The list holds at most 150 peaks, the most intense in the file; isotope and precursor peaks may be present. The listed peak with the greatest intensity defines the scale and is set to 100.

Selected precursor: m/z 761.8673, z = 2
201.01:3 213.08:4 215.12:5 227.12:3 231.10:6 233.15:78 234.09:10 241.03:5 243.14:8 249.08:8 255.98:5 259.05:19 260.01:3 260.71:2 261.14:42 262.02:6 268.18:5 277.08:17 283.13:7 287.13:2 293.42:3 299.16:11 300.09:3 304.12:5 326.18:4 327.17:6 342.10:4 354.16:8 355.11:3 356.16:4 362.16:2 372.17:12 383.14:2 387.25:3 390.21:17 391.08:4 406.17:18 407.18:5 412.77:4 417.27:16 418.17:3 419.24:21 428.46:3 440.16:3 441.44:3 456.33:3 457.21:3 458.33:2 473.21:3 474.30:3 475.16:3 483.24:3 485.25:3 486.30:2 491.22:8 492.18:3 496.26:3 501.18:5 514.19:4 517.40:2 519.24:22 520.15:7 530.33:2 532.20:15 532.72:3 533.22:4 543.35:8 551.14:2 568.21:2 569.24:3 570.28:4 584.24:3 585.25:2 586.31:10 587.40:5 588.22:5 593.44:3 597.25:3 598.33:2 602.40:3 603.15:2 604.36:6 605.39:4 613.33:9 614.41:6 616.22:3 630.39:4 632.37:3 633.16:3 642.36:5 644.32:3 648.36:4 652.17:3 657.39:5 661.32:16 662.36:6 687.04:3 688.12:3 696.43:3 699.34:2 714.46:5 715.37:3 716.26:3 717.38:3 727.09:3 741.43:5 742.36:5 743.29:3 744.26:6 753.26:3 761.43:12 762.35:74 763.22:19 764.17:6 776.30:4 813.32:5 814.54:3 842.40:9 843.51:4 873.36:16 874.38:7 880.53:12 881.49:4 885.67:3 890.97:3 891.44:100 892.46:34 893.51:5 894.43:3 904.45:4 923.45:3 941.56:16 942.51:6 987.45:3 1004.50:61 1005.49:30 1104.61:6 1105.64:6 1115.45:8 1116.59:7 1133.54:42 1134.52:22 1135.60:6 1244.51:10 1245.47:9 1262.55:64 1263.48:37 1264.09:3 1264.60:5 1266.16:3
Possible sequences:
  LFEEIETEDIER	99%
Formula: C66H103N15O26 | Monoisotopic mass: 1521.7199 Da | Error: +0.1 ppm | Explained intensity: 52% | Order not shown by the fragments: L1-F2, E6-T7, E11-R12
Assigned peaks:
304.12	y2
417.27	y3
532.20	y4
661.32	y5
891.44	y7
1004.50	y8
1133.54	y9
1262.55	y10
261.14	b2
390.21	b3
519.24	b4
632.37	b5
287.13	y2-17
644.32	y5-17
873.36	y7-18
987.45	y8-17
1115.45	y9-18
1244.51	y10-18
243.14	b2-18
372.17	b3-18
233.15	a2
491.22	a4
604.36	a5
391.08	b3 isotope
418.17	y3 isotope
520.15	b4 isotope
662.36	y5 isotope
892.46	y7 isotope
1005.49	y8 isotope
1134.52	y9 isotope
1245.47	y10-18 isotope
1263.48	y10 isotope

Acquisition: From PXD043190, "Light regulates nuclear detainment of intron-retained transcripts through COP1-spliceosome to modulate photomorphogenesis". The sample material stems from Arabidopsis thaliana. Digestion was done with trypsin. Mass spectrometer: Orbitrap Fusion. Fragmentation method: HCD. Fragment tolerance: 0.5 m/z.